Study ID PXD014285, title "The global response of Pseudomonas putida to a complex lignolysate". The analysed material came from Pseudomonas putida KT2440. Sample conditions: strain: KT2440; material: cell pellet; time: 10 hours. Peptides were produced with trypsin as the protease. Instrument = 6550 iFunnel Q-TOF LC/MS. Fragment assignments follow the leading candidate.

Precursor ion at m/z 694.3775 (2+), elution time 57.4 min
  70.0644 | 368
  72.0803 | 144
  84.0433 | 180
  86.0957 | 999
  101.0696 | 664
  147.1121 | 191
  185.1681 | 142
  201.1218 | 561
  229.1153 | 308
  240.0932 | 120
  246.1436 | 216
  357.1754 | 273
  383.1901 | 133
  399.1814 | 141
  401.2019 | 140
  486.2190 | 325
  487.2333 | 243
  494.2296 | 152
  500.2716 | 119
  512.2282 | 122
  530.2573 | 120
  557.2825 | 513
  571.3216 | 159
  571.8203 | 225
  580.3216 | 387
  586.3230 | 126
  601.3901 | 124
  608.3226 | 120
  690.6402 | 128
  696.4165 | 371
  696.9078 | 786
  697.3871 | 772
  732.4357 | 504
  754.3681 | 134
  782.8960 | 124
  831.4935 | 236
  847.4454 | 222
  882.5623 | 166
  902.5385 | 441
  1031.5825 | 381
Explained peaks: {"147.1121": "y1", "601.3901": "y5", "732.4357": "y6", "831.4935": "y7", "902.5385": "y8", "1031.5825": "y9", "580.3216": "y10++", "229.1153": "b2", "357.1754": "b3", "486.2190": "b4", "571.3216": "y10-H2O++", "201.1218": "a2", "72.0803": "Imm-V", "84.0433": "Imm-E-H2O", "86.0957": "Imm-L/I", "101.0696": "Imm-Q", "571.8203": "y10-H2O++ M+1"}
Peptide candidates: {"DLQEAVMELIVK": 0.99}
Modifications: none | Monoisotopic mass: 1386.7429 Da | Bond coverage: 7 of 11 | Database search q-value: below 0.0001 | Taxon: Pseudomonas putida | Precursor neutral mass: 1386.740 Da